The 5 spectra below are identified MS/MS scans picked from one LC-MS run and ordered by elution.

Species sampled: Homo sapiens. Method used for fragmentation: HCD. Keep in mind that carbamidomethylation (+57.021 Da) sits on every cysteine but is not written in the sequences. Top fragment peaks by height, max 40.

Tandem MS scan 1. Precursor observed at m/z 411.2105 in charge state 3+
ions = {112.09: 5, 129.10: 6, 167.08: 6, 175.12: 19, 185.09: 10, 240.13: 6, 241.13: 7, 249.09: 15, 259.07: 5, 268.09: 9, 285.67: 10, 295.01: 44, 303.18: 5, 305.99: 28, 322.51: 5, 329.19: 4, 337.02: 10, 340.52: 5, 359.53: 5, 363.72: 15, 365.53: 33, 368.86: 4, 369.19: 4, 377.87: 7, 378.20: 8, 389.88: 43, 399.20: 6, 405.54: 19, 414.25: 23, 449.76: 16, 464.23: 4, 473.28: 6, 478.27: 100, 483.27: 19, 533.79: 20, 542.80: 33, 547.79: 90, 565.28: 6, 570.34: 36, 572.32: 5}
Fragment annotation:
  175.12 y1
  303.18 y2
  473.28 y4
  570.34 y5
  285.67 y5^2
  363.72 y6^2
  414.25 y7^2
  449.76 y8^2
  478.27 y9^2
  542.80 y10^2
  533.79 y10-H2O^2
  259.07 b2-H2O
  249.09 a2
  389.88 prec-CH4SO^3
  405.54 prec-NH3^3
  112.09 immonium R-NH3
Plausible peptides:
1. M(+15.99)EGATRPGLQR, 99%
Molecular formula: C49H86N18O17S | Precursor mass error: -3.4 ppm | Explained intensity: 53% | Neutral mass: 1230.610 Da

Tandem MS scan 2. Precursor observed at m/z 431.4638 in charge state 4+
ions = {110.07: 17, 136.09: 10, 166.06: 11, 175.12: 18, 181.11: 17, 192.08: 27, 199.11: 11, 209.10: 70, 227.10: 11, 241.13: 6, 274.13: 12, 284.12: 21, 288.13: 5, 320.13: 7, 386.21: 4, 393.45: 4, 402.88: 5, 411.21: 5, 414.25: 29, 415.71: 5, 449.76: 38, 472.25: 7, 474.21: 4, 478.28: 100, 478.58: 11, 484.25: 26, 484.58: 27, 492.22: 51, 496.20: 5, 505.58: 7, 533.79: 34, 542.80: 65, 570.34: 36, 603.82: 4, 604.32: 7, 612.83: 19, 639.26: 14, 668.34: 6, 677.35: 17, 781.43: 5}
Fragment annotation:
  175.12 y1
  570.34 y5
  414.25 y7^2
  449.76 y8^2
  478.28 y9^2
  542.80 y10^2
  411.21 y11^3
  505.58 y14^3
  209.10 b2
  492.22 b5
  639.26 b6
  320.13 b6^2
  533.79 y10-H2O^2
  474.21 b5-H2O
  181.11 a2
  199.11 int PE-CO
  227.10 int PE
  284.12 int PEG
  386.21 int GATR
  110.07 immonium H
Plausible peptides:
1. AHPEGM(+15.99)EGATRPGLQR, 99%
Molecular formula: C70H115N25O24S | Precursor mass error: -0.4 ppm | Explained intensity: 72% | Neutral mass: 1721.826 Da

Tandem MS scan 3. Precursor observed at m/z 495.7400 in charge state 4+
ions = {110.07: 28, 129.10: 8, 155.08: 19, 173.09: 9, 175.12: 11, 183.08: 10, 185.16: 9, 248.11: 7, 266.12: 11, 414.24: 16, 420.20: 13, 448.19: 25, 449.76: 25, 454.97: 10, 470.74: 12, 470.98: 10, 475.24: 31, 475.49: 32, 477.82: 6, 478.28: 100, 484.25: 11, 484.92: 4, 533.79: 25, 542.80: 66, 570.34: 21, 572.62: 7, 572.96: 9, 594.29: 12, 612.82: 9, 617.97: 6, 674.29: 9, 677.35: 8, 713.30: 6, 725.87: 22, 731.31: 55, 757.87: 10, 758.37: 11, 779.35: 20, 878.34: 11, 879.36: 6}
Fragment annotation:
  175.12 y1
  570.34 y5
  414.24 y7^2
  449.76 y8^2
  478.28 y9^2
  542.80 y10^2
  757.87 y14^2
  533.79 y10-H2O^2
  725.87 y14-CH4SO^2
  183.08 b2-H2O
  448.19 b5-H2O
  674.29 b7-H2O
  731.31 b8-H2O
  878.34 b9-H2O
  173.09 a2
  155.08 int PG
  266.12 int GAH
  110.07 immonium H
  758.37 y14^2 isotope
Plausible peptides:
1. EAGAHPEGM(+15.99)EGATRPGLQR, 90%
Molecular formula: C80H130N28O29S | Precursor mass error: +1.5 ppm | Explained intensity: 67% | Neutral mass: 1978.931 Da

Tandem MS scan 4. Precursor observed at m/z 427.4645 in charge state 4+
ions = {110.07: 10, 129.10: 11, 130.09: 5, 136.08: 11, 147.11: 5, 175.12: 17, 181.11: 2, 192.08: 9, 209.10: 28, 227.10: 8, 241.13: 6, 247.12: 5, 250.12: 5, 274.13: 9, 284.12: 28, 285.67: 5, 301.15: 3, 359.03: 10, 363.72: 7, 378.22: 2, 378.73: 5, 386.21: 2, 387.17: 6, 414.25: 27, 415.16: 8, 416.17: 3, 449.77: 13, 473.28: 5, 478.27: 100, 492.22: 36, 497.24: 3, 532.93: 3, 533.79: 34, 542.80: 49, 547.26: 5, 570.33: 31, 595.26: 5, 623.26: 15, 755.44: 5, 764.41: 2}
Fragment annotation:
  175.12 y1
  473.28 y4
  570.33 y5
  285.67 y5^2
  363.72 y6^2
  414.25 y7^2
  449.77 y8^2
  478.27 y9^2
  542.80 y10^2
  209.10 b2
  492.22 b5
  623.26 b6
  533.79 y10-H2O^2
  181.11 a2
  595.26 a6
  227.10 int PE
  284.12 int PEG
  386.21 int GATR
  415.16 int PEGM
  110.07 immonium H
Plausible peptides:
1. AHPEGMEGATRPGLQR, 99%
Molecular formula: C70H115N25O23S | Precursor mass error: -1.7 ppm | Explained intensity: 79% | Neutral mass: 1705.829 Da

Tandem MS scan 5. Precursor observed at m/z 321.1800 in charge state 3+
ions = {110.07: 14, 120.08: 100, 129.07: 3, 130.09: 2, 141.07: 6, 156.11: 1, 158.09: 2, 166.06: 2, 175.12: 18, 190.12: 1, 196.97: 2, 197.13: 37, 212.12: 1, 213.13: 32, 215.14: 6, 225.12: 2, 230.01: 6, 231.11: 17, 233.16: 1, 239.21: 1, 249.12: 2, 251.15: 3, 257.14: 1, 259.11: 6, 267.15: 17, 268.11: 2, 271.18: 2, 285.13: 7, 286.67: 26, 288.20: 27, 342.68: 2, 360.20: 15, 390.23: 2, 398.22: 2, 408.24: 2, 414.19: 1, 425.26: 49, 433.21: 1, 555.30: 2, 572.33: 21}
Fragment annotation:
  175.12 y1
  288.20 y2
  425.26 y3
  213.13 y3^2
  572.33 y4
  286.67 y4^2
  360.20 y5^2
  158.09 y1-NH3
  271.18 y2-NH3
  408.24 y3-NH3
  555.30 y4-NH3
  225.12 b2-H2O
  215.14 a2
  251.15 int HI
  257.14 int FH-CO
  285.13 int FH
  398.22 int FHI
  110.07 immonium H
  120.08 immonium F
Plausible peptides:
1. (+42.01)-SLFFHIR, 99%
Molecular formula: C47H68N12O10 | Precursor mass error: +0.0 ppm | Explained intensity: 74% | Neutral mass: 960.518 Da